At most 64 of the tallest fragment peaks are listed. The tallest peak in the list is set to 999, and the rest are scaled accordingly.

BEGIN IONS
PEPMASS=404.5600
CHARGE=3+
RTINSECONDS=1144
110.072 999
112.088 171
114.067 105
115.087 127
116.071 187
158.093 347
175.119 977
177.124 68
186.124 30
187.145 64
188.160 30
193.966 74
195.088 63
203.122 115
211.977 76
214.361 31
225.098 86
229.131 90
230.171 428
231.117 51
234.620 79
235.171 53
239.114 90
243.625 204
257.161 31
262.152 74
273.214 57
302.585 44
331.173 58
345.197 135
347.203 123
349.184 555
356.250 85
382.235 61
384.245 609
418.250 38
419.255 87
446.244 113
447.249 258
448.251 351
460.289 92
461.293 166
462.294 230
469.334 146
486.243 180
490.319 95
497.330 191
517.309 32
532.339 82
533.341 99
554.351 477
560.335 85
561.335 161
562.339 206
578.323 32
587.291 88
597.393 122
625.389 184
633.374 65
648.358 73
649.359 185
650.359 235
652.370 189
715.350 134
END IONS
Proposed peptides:
1. [TMT6plex]-PGIGATHSSR: 0.90
PTMs: a TMT 6/10/11-plex tag on the N-terminus
Molecular formula: C48[13C]4H87N16[15N]O16
Calculated mass: 1210.6621 Da
Share of listed intensity explained: 58%
Backbone bonds with an ion: 8 of 9
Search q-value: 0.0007
Source protein: Small ribosomal subunit protein uS19 (Rps15, P62843)
Position in protein: 131-140
Taxon: Mus musculus
Residues the ladder does not order: P1-G2
Marked peaks: Imm-H = 110.072, Imm-R-NH3 = 112.088, y(1)-NH3 = 158.093, y(1) = 175.119, int(HS) = 225.098, tag ion = 230.171, y(4)-H2O²⁺ = 234.620, int(TH) = 239.114, y(4)²⁺ = 243.625, y(2) = 262.152, y(3)-H2O = 331.173, y(3) = 349.184, a(2) = 356.250, b(2) = 384.245, a(3) = 469.334, y(4) = 486.243, b(3) = 497.330, b(4) = 554.351, y(5) = 587.291, a(5) = 597.393, b(5) = 625.389, y(7) = 715.350

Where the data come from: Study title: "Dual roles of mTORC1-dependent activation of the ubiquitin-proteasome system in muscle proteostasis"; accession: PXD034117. Biological source: Mus musculus. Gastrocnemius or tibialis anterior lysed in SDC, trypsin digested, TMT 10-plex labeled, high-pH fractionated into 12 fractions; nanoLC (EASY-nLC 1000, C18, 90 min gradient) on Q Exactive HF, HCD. Recorded for this sample: material: skeletal muscle. For digestion, trypsin was used. The spectra were recorded on Q Exactive HF.